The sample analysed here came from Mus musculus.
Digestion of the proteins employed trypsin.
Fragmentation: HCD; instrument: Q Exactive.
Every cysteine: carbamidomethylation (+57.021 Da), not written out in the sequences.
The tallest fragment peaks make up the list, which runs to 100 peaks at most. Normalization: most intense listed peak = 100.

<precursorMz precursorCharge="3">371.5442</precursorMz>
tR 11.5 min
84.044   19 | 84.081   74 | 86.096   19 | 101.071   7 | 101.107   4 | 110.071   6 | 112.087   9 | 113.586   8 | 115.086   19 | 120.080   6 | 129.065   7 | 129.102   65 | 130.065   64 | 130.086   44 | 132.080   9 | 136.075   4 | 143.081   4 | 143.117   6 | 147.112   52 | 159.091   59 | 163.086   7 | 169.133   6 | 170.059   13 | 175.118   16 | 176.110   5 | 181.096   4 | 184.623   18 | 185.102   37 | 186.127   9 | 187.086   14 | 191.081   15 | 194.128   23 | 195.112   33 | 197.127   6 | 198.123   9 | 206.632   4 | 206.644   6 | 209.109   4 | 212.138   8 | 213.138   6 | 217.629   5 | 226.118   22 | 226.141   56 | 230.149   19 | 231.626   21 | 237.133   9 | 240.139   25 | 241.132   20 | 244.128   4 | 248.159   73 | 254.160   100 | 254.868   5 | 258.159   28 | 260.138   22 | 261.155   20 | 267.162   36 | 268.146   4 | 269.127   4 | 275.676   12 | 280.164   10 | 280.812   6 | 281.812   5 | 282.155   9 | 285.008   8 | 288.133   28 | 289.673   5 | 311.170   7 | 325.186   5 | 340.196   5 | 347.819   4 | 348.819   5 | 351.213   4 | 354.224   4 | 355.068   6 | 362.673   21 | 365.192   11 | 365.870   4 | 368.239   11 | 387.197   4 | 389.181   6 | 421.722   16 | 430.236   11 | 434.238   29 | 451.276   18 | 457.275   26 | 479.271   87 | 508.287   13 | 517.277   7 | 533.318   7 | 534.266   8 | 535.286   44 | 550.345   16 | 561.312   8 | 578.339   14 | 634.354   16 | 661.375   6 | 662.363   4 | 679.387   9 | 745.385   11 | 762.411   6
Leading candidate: PRPQVTWTK
P(correct): 0.99
Modified residues: none
Theoretical neutral mass: 1111.6138 Da
Mass error: -2.7 ppm
Bond coverage: 8 of 8
Species: Mus musculus
Neutral mass: 1111.611 Da
Residues whose order the peaks leave open: none
Fragment assignments: imm. Q-NH3 = 84.044; imm. K-NH3 = 84.081; imm. Q = 101.071; imm. K = 101.107; imm. R-NH3 = 112.087; y1-H2O = 129.102; y1-NH3 = 130.086; y1 = 147.112; imm. W = 159.091; b3²⁺ = 176.110; int(PQ-CO) = 198.123; y3-NH3²⁺ = 209.109; int(PQ) = 226.118; y2-H2O = 230.149; b4-NH3²⁺ = 231.626; b2-NH3 = 237.133; b4²⁺ = 240.139; y2 = 248.159; b2 = 254.160; int(TW-CO) = 260.138; y4²⁺ = 268.146; int(TW) = 288.133; b5²⁺ = 289.673; int(PQV) = 325.186; b6²⁺ = 340.196; b3 = 351.213; precursor-NH3³⁺ = 365.870; int(TWT) = 389.181; y7-NH3²⁺ = 421.722; y7²⁺ = 430.236; y3 = 434.238; a4 = 451.276; b4 = 479.271; y8²⁺ = 508.287; y4-H2O = 517.277; y4 = 535.286; a5 = 550.345; b5-NH3 = 561.312; b5 = 578.339; y5 = 634.354; b6-H2O = 661.375; b6-NH3 = 662.363; b6 = 679.387; y6-NH3 = 745.385; y6 = 762.411